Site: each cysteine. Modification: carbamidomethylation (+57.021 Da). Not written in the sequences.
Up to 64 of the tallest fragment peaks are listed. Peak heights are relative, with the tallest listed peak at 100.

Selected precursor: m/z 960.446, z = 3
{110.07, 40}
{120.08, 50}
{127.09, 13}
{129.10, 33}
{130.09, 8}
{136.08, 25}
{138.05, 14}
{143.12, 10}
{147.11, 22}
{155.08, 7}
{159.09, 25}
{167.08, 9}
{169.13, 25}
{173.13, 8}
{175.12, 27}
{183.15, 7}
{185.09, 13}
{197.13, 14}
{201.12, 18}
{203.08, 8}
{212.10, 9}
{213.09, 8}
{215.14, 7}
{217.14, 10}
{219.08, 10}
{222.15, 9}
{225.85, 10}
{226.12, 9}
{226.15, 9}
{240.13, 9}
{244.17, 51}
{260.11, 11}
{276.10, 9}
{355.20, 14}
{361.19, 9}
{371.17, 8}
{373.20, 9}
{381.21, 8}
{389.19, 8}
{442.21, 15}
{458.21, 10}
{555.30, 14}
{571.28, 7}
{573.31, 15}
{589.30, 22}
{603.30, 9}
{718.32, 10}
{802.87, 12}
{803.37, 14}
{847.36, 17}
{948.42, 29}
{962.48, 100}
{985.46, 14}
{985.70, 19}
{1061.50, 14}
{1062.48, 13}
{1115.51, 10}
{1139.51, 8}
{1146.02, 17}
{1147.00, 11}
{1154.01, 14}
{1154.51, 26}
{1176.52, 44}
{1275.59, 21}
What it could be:
1. AM(+15.99)GISIPSPVMENNFVDLTEDTEEPK (95%)
2. AMGISIPSPVM(+15.99)ENNFVDLTEDTEEPK (5%)
Modifications: oxidation on M2
Formula: C123H195N29O46S2
Matched intensity: 43%
Protein's organism: Homo sapiens
Precursor neutral mass: 2878.316 Da
Stretches of unproven order: A1-M2, S5-I6, P7-F15, T22-E23
Peaks accounted for, taking the likeliest candidate:
- 120.08: immonium F
- 129.10: y1-H2O
- 130.09: y1-NH3
- 147.11: y1
- 155.08: b2-CH4SO
- 212.10: b3-CH4SO
- 219.08: b2
- 226.15: y2-H2O
- 244.17: y2
- 276.10: b3
- 355.20: y3-H2O
- 361.19: a4
- 371.17: b4-H2O
- 373.20: y3
- 381.21: int PSPV
- 389.19: b4
- 458.21: b5-H2O
- 571.28: b6-H2O
- 589.30: b6
- 603.30: y5
- 718.32: y6
- 847.36: y7
- 948.42: y8
- 1061.50: y9
- 1146.02: y20²⁺
- 1176.52: y10
- 1275.59: y11

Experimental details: The origin of the sample is Homo sapiens. Proteolysis: trypsin. Which instrument and fragmentation? Q Exactive and HCD.